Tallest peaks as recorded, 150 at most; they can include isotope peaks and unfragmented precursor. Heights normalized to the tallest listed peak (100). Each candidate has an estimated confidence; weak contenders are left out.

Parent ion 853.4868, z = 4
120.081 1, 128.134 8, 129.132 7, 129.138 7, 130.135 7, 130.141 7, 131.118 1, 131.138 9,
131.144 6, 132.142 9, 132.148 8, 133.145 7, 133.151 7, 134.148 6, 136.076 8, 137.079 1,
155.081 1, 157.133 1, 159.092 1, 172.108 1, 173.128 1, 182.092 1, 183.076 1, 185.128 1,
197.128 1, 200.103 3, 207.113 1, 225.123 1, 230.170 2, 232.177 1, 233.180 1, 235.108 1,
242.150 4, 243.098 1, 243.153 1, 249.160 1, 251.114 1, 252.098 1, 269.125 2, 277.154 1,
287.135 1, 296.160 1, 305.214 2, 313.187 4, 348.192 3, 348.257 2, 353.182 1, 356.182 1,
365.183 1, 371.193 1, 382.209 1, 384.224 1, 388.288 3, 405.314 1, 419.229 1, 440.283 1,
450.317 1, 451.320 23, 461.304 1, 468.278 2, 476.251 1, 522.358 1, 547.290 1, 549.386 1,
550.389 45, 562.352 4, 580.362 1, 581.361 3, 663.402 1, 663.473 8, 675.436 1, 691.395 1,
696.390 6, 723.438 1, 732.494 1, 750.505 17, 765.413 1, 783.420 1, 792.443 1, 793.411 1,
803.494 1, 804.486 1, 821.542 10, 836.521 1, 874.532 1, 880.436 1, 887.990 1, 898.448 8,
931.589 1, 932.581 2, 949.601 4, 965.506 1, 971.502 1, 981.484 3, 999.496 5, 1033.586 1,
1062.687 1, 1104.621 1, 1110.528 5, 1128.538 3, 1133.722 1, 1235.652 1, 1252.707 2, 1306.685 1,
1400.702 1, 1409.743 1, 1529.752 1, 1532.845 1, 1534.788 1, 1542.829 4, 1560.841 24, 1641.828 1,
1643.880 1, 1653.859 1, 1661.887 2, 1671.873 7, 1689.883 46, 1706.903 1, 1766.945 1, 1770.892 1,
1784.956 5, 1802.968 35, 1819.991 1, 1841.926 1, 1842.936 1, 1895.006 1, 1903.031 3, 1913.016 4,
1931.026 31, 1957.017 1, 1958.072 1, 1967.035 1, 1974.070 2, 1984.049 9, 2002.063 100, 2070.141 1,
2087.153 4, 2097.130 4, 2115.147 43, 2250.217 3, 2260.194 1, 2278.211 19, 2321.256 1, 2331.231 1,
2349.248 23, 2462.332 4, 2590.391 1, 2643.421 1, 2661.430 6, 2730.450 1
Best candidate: [TMTpro]-YLDSDTEK[TMTpro]ELQALYALQASIVK[TMTpro]
Probability correct: 0.99
Mods: a TMTpro tag on the N-terminus, a TMTpro tag on K8 and a TMTpro tag on K22 | Intensity explained: 93% | Cleavages seen: 21 of 21 | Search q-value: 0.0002
Assigned peaks: 2002.063 [b12+], 1689.883 [b9+], 550.389 [y2+], 2115.147 [b13+], 1802.968 [b10+], 1931.026 [b11+], 1560.841 [b8+], 451.320 [y1+], 2349.248 [b15+], 2278.211 [b14+], 750.505 [y4+], 821.542 [y5+], 1984.049 [b12-H2O+], 131.138 [reporter ion], 132.142 [reporter ion], 132.148 [reporter ion], 136.076 [immonium Y], 663.473 [y3+], 898.448 [b5+], 128.134 [reporter ion], 129.138 [reporter ion], 129.132 [reporter ion], 133.151 [reporter ion], 1671.873 [b9-H2O+], 130.141 [reporter ion], 133.145 [reporter ion], 130.135 [reporter ion], 134.148 [reporter ion], 131.144 [reporter ion], 2661.430 [b18+], 696.390 [b3+], 1784.956 [b10-H2O+], 1110.528 [b7-H2O+], 999.496 [b6+], 242.150 [int(LQ)], 2462.332 [b16+], 2097.130 [b13-H2O+], 1542.829 [b8-H2O+], 562.352 [int(EK[TMTpro])], 313.187 [int(LQA)], 2087.153 [a13+], 1913.016 [b11-H2O+], 949.601 [y6+], 2250.217 [a14+], 1128.538 [b7+], 1903.031 [a11+], 581.361 [b2+], 200.103 [int(QA)], 348.192 [int(ALY)], 981.484 [b6-H2O+], 468.278 [b1+], 305.214 [whole tag], 269.125 [int(QAS-H2O)], 1661.887 [a9+], 1974.070 [a12+], 932.581 [y6-NH3+], 691.395 [int(EK[TMTpro]E)], 157.133 [int(AL-CO)], 2331.231 [b15-H2O+], 235.108 [int(YA)], 931.589 [y6-H2O+], 185.128 [int(AL)], 2260.194 [b14-H2O+], 783.420 [b4+], 2730.450 [b19-H2O+], 172.108 [int(QA-CO)], 1062.687 [y7+], 476.251 [int(QALY)], 732.494 [y4-H2O+], 1532.845 [a8+], 792.443 [int(TEK[TMTpro]E)], 419.229 [int(ALYA)], 663.402 [int(TEK[TMTpro])], 803.494 [int(K[TMTpro]ELQ)], 207.113 [int(YA-CO)], 137.079 [immonium Y isotope], 371.193 [int(ELQ)], 277.154 [int(LY)], 440.283 [a1+], 2643.421 [b18-H2O+], 675.436 [int(K[TMTpro]EL)], 2321.256 [a15+], 353.182 [int(ELQ-H2O)], 249.160 [int(LY-CO)], 287.135 [int(QAS)], 880.436 [b5-H2O+], 1133.722 [y8+], 971.502 [a6+], 384.224 [int(ALQA)], 765.413 [b4-H2O+], 243.153 [int(LQ) isotope], 2590.391 [b17+]

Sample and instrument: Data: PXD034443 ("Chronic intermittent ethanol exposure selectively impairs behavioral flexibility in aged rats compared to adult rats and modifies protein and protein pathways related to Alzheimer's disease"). Sampled organism(s): Rattus norvegicus. Conditions of this sample: material: hippocampus; time: aged (70 weeks old at start); tmt mix: ethanol gavage and water gavage rats; fraction: 7. For digestion, trypsin was used. Data acquired on Q Exactive HF.